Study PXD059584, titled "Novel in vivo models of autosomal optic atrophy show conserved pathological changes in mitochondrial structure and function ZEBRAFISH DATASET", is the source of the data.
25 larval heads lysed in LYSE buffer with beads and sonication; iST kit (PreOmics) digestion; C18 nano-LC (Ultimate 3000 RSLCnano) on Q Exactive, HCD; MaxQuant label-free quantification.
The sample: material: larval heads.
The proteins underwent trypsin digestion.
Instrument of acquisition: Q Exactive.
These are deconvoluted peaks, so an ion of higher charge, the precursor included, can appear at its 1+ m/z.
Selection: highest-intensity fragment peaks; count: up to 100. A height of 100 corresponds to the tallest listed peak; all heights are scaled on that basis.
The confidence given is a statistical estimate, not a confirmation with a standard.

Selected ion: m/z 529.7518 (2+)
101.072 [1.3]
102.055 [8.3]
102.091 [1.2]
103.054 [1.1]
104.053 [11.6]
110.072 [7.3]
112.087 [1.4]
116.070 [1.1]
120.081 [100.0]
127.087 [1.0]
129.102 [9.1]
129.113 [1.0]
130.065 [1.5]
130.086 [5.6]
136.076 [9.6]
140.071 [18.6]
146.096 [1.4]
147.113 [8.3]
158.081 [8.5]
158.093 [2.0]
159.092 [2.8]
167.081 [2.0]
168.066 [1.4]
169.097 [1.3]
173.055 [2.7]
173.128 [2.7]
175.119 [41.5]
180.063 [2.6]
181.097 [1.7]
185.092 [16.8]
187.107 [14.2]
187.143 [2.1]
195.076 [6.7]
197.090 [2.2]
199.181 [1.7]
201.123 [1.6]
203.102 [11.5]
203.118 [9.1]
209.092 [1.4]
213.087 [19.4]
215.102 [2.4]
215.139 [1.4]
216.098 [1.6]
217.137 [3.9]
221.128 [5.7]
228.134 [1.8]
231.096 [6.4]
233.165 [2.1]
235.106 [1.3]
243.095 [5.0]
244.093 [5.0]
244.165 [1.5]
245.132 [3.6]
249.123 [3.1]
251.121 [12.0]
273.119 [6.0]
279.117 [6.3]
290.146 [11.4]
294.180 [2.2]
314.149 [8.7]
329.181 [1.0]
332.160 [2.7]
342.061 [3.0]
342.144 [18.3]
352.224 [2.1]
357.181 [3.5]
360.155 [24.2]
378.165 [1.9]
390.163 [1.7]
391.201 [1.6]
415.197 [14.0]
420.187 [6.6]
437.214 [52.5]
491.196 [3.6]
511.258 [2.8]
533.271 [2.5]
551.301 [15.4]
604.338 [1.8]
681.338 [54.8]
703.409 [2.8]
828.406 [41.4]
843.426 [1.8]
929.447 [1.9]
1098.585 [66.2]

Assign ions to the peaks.
120.08: immonium F | 681.34: y5 | 437.21: y3 | 175.12: y1 | 828.41: y6 | 360.16: b3-18 | 213.09: b2-18 | 251.12: FM-28 internal | 104.05: immonium M | 203.10: a2 | 290.15: y2 | 102.06: a1 | 420.19: y3-17 | 231.10: b2 | 279.12: FM internal | 273.12: y2-17 | 221.13: TF-28 internal | 217.14: ML-28 internal | 245.13: ML internal | 491.20: b4-18 | 249.12: TF internal | 533.27: y4-17 | 158.09: y1-17 | 929.45: y7 | 378.17: b3 | 112.09: immonium R-17 | 129.11: immonium R

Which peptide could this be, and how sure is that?
ETFMLFDR
Probability correct: 99%

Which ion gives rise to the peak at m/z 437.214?
m/z 437.214 is labelled y3, which refers to the last 3 residues (FDR), charge 1+.

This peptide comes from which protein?
Myosin light chain 4 (myl4, Q4QRD2), residues 48 to 55.

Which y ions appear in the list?
y1, y2, y3, y5, y6 and y7.